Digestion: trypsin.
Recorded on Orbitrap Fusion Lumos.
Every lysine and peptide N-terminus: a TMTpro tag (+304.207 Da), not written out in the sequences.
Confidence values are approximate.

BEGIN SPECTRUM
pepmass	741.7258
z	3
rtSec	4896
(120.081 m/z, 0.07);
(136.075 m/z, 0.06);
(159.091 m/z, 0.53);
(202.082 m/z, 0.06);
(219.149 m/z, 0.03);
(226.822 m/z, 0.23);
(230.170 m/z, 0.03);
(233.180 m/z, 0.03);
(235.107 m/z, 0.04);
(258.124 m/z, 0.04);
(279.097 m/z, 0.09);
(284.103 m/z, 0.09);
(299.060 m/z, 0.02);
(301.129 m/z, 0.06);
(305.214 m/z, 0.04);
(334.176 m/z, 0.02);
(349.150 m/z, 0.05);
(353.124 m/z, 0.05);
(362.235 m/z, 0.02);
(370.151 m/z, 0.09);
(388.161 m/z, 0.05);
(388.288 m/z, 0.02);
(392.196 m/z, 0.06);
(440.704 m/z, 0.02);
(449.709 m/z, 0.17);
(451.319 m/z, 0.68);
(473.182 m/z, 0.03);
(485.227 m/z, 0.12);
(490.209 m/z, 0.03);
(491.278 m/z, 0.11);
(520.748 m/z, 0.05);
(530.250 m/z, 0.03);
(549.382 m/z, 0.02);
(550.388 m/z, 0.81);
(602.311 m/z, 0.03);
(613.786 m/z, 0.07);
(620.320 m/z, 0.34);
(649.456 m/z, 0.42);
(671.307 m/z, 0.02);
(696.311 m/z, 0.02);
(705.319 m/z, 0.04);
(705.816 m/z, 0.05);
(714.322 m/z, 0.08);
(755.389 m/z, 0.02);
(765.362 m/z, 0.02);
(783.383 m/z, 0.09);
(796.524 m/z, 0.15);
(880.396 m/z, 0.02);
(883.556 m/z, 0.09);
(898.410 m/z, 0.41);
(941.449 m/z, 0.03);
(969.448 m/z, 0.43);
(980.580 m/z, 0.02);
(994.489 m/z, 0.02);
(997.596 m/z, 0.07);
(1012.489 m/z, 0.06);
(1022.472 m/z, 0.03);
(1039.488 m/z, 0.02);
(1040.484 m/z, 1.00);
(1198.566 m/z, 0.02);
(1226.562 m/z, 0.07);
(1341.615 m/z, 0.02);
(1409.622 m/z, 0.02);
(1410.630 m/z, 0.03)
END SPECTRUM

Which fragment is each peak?
1040.484 (b7) | 550.388 (y2) | 451.319 (y1) | 159.091 (imm. W) | 969.448 (b6) | 649.456 (y3) | 898.410 (b5) | 620.320 (b3) | 796.524 (y4) | 491.278 (b2) | 279.097 (internal-YD) | 370.151 (internal-WNS-H2O) | 883.556 (y5) | 783.383 (b4) | 120.081 (imm. F) | 997.596 (y6) | 1226.562 (b8) | 1012.489 (a7) | 301.129 (internal-WN) | 202.082 (internal-NS) | 136.075 (imm. Y) | 349.150 (internal-NSF) | 388.161 (internal-WNS) | 258.124 (internal-AW) | 305.214 (whole tag) | 235.107 (internal-SF) | 1022.472 (b7-H2O) | 941.449 (a6) | 602.311 (b3-H2O) | 1410.630 (b10-H2O isotope) | 362.235 (b1) | 1198.566 (a8) | 980.580 (y6-NH3) | 334.176 (internal-SFV) | 1409.622 (b10-H2O) | 755.389 (a4) | 880.396 (b5-H2O)

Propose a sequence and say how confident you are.
- GEEYDAAWNSFVVK | 99%

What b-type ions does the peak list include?
b1, b2, b3, b4, b5, b6, b7 and b8.

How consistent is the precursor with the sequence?
The error is +2.3 ppm relative to the theoretical m/z of 741.7241.